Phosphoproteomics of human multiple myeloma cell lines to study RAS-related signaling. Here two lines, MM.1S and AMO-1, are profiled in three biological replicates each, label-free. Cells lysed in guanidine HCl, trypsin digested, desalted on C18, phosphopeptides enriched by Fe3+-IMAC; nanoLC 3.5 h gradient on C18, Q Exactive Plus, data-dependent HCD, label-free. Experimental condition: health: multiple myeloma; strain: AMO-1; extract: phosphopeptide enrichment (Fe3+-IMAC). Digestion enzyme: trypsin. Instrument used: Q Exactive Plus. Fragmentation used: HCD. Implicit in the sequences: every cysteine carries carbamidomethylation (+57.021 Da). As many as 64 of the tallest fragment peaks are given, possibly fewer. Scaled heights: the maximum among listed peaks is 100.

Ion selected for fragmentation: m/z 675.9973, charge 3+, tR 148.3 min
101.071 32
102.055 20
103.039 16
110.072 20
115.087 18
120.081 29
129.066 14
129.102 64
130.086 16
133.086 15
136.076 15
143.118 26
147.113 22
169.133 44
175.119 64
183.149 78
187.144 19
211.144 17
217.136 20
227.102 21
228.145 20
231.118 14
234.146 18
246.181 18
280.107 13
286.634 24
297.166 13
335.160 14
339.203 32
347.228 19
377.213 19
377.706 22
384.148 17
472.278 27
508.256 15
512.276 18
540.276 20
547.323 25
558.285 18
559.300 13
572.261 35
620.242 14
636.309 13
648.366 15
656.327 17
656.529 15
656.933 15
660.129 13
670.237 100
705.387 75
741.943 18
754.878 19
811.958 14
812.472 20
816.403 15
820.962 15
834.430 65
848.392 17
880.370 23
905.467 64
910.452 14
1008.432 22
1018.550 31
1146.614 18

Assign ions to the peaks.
[(175.119, "y1 +R"), (377.213, "y3 +TT"), (547.323, "y5 +GI"), (648.366, "y6 +T"), (705.387, "y7 +G"), (834.430, "y8 +E"), (905.467, "y9 +A"), (1018.550, "y10 +I"), (1146.614, "y11 +Q"), (228.145, "b2 +RA"), (670.237, "b5 +S[Phospho]M[Oxidation]Q"), (384.148, "b6^2 +P"), (880.370, "b7 +I"), (1008.432, "b8 +Q"), (297.166, "b3-H3PO4"), (572.261, "b5-H3PO4"), (286.634, "b5-H3PO4^2"), (335.160, "b6-H3PO4^2"), (910.452, "b8-H3PO4"), (512.276, "b9-H3PO4^2"), (183.149, "int(PI-CO)"), (211.144, "int(PI)"), (339.203, "int(QPI)"), (101.071, "imm. Q"), (102.055, "imm. E")]

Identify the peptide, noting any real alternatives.
RAS[Phospho]M[Oxidation]QPIQIAEGTGITTR, confident, 99%

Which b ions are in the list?
b2, b5, b6, b7 and b8.

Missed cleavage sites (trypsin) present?
Cleavage did not occur after R1; the total is 1.

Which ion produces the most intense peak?
Ion: b5. m/z: 670.237. Corresponds to the first 5 residues (RASMQ), charge 1+.

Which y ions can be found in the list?
y1, y3, y5, y6, y7, y8, y9, y10 and y11.